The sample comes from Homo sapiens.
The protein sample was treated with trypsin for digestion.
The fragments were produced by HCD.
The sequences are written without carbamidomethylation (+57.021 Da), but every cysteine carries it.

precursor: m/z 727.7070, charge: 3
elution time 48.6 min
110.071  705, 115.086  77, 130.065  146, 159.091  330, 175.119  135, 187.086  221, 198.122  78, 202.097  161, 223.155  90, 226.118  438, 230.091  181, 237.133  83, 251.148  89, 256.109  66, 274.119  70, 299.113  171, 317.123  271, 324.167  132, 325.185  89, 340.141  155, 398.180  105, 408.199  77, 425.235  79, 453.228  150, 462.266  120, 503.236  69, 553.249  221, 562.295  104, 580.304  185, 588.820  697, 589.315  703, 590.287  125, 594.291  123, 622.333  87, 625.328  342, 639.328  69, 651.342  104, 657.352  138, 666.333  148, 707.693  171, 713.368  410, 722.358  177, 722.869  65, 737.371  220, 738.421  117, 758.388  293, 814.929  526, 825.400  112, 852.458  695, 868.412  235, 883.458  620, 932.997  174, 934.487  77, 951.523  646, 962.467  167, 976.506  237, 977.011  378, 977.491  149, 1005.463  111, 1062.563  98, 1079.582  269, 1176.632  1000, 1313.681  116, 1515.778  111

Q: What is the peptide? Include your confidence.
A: (carb)-WSVHIAMHPQVNIYSVTR (confidence 99%)

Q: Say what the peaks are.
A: 175.119 -> y1; 462.266 -> y4; 625.328 -> y5; 852.458 -> y7; 951.523 -> y8; 1079.582 -> y9; 1176.632 -> y10; 588.820 -> y10++; 1313.681 -> y11; 657.352 -> y11++; 722.869 -> y12++; 1515.778 -> y13; 758.388 -> y13++; 814.929 -> y14++; 883.458 -> y15++; 932.997 -> y16++; 622.333 -> y16+++; 976.506 -> y17++; 651.342 -> y17+++; 230.091 -> b1; 317.123 -> b2; 553.249 -> b4; 666.333 -> b5; 737.371 -> b6; 868.412 -> b7; 1005.463 -> b8; 503.236 -> b8++; 934.487 -> y8-NH3; 1062.563 -> y9-NH3; 580.304 -> y10-NH3++; 299.113 -> b2-H2O; 398.180 -> b3-H2O; 202.097 -> a1; 198.122 -> internal PQ-CO; 223.155 -> internal HI-CO; 226.118 -> internal PQ; 237.133 -> internal VH; 251.148 -> internal HI; 324.167 -> internal SVH; 325.185 -> internal PQV; 340.141 -> internal AMH; 453.228 -> internal HIAM; 110.071 -> imm H; 159.091 -> imm W; 977.011 -> y17++ isotope